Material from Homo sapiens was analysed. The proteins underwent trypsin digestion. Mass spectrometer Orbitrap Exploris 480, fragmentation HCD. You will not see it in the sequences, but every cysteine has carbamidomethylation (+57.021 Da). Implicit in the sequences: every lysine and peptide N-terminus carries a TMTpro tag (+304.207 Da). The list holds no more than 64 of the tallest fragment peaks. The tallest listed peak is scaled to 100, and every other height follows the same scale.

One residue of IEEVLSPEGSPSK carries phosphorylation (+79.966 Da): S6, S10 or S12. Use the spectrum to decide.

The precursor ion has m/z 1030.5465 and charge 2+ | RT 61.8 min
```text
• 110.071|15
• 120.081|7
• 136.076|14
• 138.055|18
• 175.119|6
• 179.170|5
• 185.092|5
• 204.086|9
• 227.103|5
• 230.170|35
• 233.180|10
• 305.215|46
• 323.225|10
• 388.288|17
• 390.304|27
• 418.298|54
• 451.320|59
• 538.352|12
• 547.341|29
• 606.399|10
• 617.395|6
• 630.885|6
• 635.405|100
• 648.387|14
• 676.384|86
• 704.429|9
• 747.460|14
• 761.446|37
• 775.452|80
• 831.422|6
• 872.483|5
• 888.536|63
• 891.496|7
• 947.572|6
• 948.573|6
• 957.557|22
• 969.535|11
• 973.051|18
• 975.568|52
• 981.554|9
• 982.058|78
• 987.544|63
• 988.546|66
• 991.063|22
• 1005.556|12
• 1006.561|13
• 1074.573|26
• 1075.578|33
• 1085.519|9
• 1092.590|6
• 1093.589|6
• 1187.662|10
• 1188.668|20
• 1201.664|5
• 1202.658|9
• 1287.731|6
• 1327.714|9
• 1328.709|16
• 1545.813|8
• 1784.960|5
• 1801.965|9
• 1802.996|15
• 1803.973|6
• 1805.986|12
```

Result: site S10, IEEVLSPEGS[Phospho]PSK. Putting the modification on S10 matches y2 at 538.352 and y3 at 635.405; putting it on S12 does not. b6 at 975.568, y7 at 1085.519 and b8 at 1201.664 will fit S10 but will not fit S6.

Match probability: 0.99
Annotated peaks: 635.405 -> y3, 676.384 -> b3, 775.452 -> b4, 988.546 -> y7-H3PO4 isotope, 888.536 -> b5, 987.544 -> y7-H3PO4, 451.320 -> y1, 418.298 -> b1, 975.568 -> b6, 305.215 -> whole tag, 761.446 -> y5-H3PO4, 1075.578 -> y8-H3PO4 isotope, 547.341 -> b2, 390.304 -> a1, 1074.573 -> y8-H3PO4, 957.557 -> b6-H2O, 747.460 -> a4, 648.387 -> a3, 538.352 -> y2, 1187.662 -> y9-H3PO4, 1327.714 -> b10-H3PO4, 1085.519 -> y7, 981.554 -> precursor-H3PO4 2+, 704.429 -> y4-H3PO4, 948.573 -> a6 isotope, 617.395 -> y3-H2O, 947.572 -> a6, 1201.664 -> b8, 185.092 -> internal SP, 227.103 -> internal PE